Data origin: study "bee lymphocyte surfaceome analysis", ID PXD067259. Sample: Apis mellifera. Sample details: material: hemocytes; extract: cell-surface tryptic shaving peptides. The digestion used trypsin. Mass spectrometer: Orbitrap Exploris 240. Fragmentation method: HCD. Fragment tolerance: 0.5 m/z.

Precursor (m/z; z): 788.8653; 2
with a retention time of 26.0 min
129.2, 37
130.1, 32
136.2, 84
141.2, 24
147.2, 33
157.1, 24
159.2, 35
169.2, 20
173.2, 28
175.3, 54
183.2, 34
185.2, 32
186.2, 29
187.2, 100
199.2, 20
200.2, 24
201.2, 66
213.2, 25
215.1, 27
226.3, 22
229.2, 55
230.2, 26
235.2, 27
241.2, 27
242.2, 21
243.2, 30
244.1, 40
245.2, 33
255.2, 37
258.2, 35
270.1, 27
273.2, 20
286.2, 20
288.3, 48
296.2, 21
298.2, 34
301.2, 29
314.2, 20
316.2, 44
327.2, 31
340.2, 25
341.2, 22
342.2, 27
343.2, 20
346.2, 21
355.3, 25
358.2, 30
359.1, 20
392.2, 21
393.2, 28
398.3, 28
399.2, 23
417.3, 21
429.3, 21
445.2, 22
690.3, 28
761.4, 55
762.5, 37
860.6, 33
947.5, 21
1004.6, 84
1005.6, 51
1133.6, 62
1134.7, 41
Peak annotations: {"y1+ +R": 175.3, "y2+ +L": 288.3, "y3+ +E": 417.3, "y5+ +SW": 690.3, "y6+ +A": 761.4, "y7+ +V": 860.6, "y8+ +S": 947.5, "y9+ +G": 1004.6, "y10+ +E": 1133.6, "b2+ +AG": 129.2, "b3+ +E": 258.2, "y1-H2O+": 157.1, "W immonium": 159.2, "y9+ M+1": 1005.6, "y10+ M+1": 1134.7}
Sequence: AGEGEEGSVASWELR
Certainty: high
Modified residues: none
Theoretical neutral mass: 1575.7165 Da
Explained intensity: 29%
Backbone bonds with an ion: 11 of 14
Source protein: Brahma-associated protein of 60 kDa isoform X1 (552582, A0A7M7H309)
Protein positions: 183-197
Precursor neutral mass: 1575.716 Da